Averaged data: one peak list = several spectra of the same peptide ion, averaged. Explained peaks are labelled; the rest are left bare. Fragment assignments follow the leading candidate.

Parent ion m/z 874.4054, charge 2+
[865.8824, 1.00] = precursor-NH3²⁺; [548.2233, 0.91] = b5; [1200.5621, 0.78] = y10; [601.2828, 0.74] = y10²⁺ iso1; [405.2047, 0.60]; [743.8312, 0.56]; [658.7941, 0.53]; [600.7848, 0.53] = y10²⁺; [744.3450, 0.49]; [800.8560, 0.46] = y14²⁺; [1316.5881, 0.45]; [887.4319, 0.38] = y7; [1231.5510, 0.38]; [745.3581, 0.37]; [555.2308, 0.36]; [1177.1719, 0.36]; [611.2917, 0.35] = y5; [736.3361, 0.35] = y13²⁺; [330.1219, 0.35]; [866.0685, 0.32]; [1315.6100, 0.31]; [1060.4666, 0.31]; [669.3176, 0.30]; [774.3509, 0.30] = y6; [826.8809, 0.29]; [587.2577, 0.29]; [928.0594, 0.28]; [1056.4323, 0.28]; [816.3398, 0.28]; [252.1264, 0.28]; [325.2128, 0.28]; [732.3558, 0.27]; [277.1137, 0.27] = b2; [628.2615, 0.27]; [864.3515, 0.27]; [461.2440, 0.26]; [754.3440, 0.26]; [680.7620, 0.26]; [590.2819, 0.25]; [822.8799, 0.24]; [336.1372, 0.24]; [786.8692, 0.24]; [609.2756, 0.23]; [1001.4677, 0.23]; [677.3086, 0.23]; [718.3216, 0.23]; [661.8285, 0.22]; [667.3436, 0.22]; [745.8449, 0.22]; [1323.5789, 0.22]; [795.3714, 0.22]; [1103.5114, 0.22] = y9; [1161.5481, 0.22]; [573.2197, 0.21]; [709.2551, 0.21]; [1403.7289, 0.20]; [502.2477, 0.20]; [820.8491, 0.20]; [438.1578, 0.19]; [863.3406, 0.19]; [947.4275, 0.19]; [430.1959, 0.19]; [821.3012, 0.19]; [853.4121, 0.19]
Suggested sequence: FEGVDPTDLYANHNR - secure
Chemical formula: C76H110N22O26
Monoisotopic mass: 1746.7962 Da
Intensity explained: 30%
Bond coverage: 7 of 14
Residues the ladder does not order: G3-D5, T7-D8, A11-R15

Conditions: The sample material stems from Zea mays. Precursor fragmentation: CID.